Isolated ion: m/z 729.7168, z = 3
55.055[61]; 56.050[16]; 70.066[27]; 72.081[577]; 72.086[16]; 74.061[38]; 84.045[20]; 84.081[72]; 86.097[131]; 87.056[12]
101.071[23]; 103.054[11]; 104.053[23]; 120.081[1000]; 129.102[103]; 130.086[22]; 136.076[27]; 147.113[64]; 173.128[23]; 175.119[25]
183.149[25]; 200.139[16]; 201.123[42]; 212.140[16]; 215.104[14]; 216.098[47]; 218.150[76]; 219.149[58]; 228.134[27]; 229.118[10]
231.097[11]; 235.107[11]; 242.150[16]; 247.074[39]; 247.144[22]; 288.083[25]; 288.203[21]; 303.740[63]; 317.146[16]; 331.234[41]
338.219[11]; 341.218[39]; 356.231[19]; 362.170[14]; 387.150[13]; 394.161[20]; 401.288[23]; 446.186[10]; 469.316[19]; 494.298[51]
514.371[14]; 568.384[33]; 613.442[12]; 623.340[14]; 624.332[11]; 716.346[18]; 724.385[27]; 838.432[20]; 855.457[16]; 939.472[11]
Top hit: KVQLVGDDFFVTNTEYLAK
Confidence: very strong, 99%
Modifications: none; Explained intensity: 85%; Protein's organism: Fructobacillus tropaeoli
Fragment matches: 147.113 (y1), 74.061 (y1(2+)), 218.150 (y2), 331.234 (y3), 494.298 (y4), 623.340 (y5), 724.385 (y6), 838.432 (y7), 939.472 (y8), 356.231 (b3), 469.316 (b4), 568.384 (b5), 855.457 (b8), 129.102 (y1-H2O), 130.086 (y1-NH3), 200.139 (y2-H2O), 201.123 (y2-NH3), 338.219 (b3-H2O), 216.098 (internal TN), 219.149 (internal FV-CO), 228.134 (internal VQ), 231.097 (internal TE), 242.150 (internal QL), 247.144 (internal FV), 288.083 (internal GDD), 317.146 (internal TNT), 341.218 (internal VQL), 387.150 (internal VGDD), 394.161 (internal TEY), 446.186 (internal TNTE), 72.081 (immonium V), 84.045 (immonium E-H2O), 84.081 (immonium K-NH3), 86.097 (immonium L/I), 87.056 (immonium N), 101.071 (immonium Q), 120.081 (immonium F), 136.076 (immonium Y)

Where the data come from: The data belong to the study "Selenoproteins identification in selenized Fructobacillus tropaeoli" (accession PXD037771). Source species: Fructobacillus tropaeoli. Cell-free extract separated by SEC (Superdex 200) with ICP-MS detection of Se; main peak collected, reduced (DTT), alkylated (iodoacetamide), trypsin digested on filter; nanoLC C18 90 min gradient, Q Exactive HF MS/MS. The sample: strain: CRL 2034; material: cell-free extract; medium: MRSf; time: 24 h growth; extract: size-exclusion chromatography selenium peak fraction, trypsin digest. Cleavage enzyme: trypsin. Instrument: Q Exactive HF, HCD.